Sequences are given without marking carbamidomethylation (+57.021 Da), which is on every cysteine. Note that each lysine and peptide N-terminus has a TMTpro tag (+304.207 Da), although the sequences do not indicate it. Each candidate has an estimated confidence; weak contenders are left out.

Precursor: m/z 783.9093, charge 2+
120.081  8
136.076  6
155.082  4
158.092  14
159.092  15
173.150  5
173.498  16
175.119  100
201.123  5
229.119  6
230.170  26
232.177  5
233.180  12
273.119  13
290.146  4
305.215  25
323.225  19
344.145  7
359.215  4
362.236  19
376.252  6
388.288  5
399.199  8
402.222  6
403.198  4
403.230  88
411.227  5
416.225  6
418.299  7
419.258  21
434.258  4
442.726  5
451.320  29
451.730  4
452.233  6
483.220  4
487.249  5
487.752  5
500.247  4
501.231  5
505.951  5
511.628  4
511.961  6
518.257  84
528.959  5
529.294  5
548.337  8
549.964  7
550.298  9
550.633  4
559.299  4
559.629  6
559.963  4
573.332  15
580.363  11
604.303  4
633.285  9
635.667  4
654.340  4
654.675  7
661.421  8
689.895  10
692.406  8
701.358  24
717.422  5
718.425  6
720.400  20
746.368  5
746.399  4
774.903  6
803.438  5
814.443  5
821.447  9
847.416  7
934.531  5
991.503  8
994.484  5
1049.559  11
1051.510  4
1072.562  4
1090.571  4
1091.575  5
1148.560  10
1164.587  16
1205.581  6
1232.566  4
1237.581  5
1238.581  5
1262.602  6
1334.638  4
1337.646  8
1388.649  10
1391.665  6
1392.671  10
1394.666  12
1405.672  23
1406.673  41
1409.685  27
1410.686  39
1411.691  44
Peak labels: 175.119 -> y1, 290.146 -> y2, 403.230 -> y3, 518.257 -> y4, 633.285 -> y5, 746.368 -> y6, 847.416 -> y7, 994.484 -> y8, 1051.510 -> y9, 1148.560 -> y10, 1205.581 -> y11, 362.236 -> b1, 419.258 -> b2, 573.332 -> b4, 720.400 -> b5, 821.447 -> b6, 934.531 -> b7, 1049.559 -> b8, 1164.587 -> b9, 158.092 -> y1-NH3, 273.119 -> y2-NH3, 500.247 -> y4-H2O, 501.231 -> y4-NH3, 803.438 -> b6-H2O, 692.406 -> a5, 774.903 -> precursor-H2O²⁺, 155.082 -> int(GP), 201.123 -> int(LD-CO), 229.119 -> int(LD), 344.145 -> int(LDD), 403.198 -> int(PGFT), 120.081 -> immonium F, 305.215 -> whole tag
Possible identities: {"GGPGFTLDDLDR": 0.99}
Modified residues: only the fixed ones
Elemental formula: C62[13C]7H108N16[15N]2O23
Calculated mass: 1565.8010 Da
Share of listed intensity explained: 47%
Observed mass: 1565.804 Da
Order not shown by the fragments: none

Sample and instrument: In terms of species, the sample is from Rattus norvegicus. Sample details: material: whole brain. Proteins were subjected to digestion with trypsin. The instrument in this experiment was Orbitrap Fusion; ions were fragmented by HCD.